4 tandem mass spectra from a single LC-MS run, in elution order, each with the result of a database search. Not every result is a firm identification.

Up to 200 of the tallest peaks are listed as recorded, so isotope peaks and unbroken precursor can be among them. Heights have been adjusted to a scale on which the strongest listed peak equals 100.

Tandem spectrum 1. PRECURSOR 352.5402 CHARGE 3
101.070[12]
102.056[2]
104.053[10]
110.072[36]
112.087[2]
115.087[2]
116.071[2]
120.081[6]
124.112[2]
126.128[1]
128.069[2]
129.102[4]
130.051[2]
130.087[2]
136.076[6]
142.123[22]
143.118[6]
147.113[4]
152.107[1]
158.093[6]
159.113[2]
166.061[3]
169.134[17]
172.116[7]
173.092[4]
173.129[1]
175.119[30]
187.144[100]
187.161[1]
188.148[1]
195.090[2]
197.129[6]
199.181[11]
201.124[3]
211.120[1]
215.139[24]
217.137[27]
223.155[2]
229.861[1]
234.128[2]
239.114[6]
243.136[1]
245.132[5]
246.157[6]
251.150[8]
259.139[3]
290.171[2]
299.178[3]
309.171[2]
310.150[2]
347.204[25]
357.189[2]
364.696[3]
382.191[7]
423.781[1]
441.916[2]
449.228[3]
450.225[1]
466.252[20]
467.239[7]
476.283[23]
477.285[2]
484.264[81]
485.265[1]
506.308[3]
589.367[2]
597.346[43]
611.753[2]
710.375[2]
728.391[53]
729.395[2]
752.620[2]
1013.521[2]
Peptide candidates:
  ITIMIHTAR, probability 99%
Modifications: none | Order not shown by the fragments: I1-T2
Explained peaks: 104.053 [immonium M], 110.072 [immonium H], 112.087 [immonium R-NH3], 158.093 [y1-NH3], 173.092 [int(TA)], 175.119 [y1], 187.144 [a2], 188.148 [a2 M+1], 197.129 [b2-H2O], 211.120 [int(HT-CO)], 215.139 [b2], 217.137 [int(IM-CO)], 223.155 [int(IH-CO)], 239.114 [int(HT)], 245.132 [int(IM)], 246.157 [y2], 251.150 [int(IH)], 290.171 [y5-H2O(2+)], 299.178 [y5(2+)], 310.150 [int(HTA)], 347.204 [y3], 364.696 [y6(2+)], 382.191 [int(MIH)], 466.252 [y4-H2O], 467.239 [y4-NH3], 484.264 [y4], 485.265 [y4 M+1], 597.346 [y5], 710.375 [y6-H2O], 728.391 [y6], 729.395 [y6 M+1]

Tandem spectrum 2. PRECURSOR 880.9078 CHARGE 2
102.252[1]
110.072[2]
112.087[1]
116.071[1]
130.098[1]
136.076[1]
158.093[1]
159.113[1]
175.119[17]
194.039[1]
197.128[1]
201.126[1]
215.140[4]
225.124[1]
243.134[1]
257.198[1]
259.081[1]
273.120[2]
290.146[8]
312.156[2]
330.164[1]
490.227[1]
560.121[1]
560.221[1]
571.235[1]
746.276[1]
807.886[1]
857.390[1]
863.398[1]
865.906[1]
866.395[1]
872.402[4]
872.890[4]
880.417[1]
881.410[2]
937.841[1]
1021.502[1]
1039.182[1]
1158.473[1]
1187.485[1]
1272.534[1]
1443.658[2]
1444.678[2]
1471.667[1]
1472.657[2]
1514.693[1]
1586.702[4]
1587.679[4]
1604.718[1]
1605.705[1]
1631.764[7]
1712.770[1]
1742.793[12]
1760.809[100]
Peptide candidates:
  ELSVQSANGIYSAEDR plus a sodium ion in place of a proton (+21.982 Da), site not determined, probability 40%
  TFRSSNPTAFM(ox)SQDR, probability 15%
Explained peaks, taking the likeliest candidate: 112.087 [immonium R-NH3], 136.076 [immonium Y], 158.093 [y1-NH3], 175.119 [y1], 215.140 [a2], 225.124 [b2-H2O], 243.134 [b2], 273.120 [y2-NH3], 290.146 [y2], 312.156 [b3-H2O], 330.164 [b3], 872.402 [p-NH3(2+)], 1187.485 [y11-NH3], 1471.667 [b14], 1586.702 [b15], 1631.764 [y15], 1760.809 [p]

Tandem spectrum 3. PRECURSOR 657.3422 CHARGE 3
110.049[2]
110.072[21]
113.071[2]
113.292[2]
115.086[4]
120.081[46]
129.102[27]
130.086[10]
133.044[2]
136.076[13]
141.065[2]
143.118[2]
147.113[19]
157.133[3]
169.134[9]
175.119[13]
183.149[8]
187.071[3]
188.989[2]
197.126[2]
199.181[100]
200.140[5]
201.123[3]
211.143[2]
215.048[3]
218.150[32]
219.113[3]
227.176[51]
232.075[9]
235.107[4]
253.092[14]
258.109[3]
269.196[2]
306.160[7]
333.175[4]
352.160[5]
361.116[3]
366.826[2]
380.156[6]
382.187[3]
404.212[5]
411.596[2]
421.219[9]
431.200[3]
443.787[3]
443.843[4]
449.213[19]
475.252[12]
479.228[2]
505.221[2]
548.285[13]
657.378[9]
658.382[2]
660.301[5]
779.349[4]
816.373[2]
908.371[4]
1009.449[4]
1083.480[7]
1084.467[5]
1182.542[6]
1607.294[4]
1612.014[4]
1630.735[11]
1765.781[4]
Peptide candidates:
  IILPVDHVC(cam)AETFAADAK, probability 99%
Modifications: carbamidomethylation on C9 | Order not shown by the fragments: P4-D6, C9-F13
Explained peaks: 110.072 [immonium H], 120.081 [immonium F], 129.102 [y1-H2O], 130.086 [y1-NH3], 133.044 [immonium C(cam)], 147.113 [y1], 183.149 [int(LP-CO)], 187.071 [int(AD)], 199.181 [a2], 200.140 [y2-H2O], 201.123 [y2-NH3], 211.143 [int(LP)], 218.150 [y2], 219.113 [int(FA)], 227.176 [b2], 232.075 [int(C(cam)A)], 253.092 [int(DH)], 258.109 [int(AAD)], 333.175 [y3], 352.160 [int(VDH)], 361.116 [int(C(cam)AE)], 404.212 [y4], 449.213 [int(PVDH)], 475.252 [y5], 548.285 [int(PVDHV)], 660.301 [y12(2+)], 1083.480 [y10], 1182.542 [y11], 1630.735 [y15]

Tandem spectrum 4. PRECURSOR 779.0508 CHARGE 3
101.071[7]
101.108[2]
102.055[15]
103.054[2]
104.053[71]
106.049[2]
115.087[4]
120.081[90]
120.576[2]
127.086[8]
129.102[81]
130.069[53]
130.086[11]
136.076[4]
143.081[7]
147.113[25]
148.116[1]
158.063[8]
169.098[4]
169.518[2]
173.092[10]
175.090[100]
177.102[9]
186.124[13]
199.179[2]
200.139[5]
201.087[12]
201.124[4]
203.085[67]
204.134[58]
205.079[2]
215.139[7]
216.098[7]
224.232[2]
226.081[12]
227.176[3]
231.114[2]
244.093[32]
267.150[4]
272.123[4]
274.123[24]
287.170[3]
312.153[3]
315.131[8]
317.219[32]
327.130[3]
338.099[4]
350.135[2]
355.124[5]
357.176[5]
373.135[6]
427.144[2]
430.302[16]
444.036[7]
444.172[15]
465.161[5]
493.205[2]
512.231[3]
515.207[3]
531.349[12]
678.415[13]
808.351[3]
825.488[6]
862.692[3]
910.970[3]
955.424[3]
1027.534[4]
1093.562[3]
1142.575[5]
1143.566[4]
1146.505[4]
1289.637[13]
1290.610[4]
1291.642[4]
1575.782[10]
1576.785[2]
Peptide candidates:
  MAAENEISAKFDSDFFTLLGK isolated at M+1, probability 98%
Modifications: none | Order not shown by the fragments: M1-A2, E4-K10, S13-D14
Explained peaks: 101.108 [immonium K], 102.055 [immonium E], 104.053 [immonium M], 115.087 [int(AA-CO)], 120.081 [immonium F], 129.102 [y1-H2O], 130.086 [y1-NH3], 143.081 [int(AA)], 147.113 [y1], 148.116 [y1 M+1], 173.092 [int(AE-CO)], 175.090 [a2], 186.124 [y2-H2O], 199.179 [int(LL-CO)], 200.139 [int(AK)], 201.087 [int(AE)], 201.124 [int(IS)], 203.085 [b2], 204.134 [y2], 215.139 [int(TL)], 216.098 [int(EN-CO)], 226.081 [int(EN-H2O)], 227.176 [int(LL)], 244.093 [int(EN)], 272.123 [int(AAE)], 274.123 [b3], 287.170 [int(SAK)], 315.131 [int(AEN)], 317.219 [y3], 350.135 [int(FDS)], 355.124 [int(ENE-H2O)], 357.176 [int(NEI)], 373.135 [int(ENE)], 430.302 [y4], 444.172 [int(AENE)], 465.161 [int(FDSD)], 531.349 [y5], 678.415 [y6], 825.488 [y7], 1027.534 [y9], 1142.575 [y10], 1289.637 [y11]

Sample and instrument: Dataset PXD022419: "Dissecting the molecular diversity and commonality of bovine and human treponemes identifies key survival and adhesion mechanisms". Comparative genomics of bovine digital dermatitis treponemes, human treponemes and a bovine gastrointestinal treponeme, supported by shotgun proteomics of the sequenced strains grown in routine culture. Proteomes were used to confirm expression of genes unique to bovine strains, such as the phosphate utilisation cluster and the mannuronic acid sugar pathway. Conditions of this sample: material: cell pellet. Digestion was done with trypsin. Recorded on Q Exactive.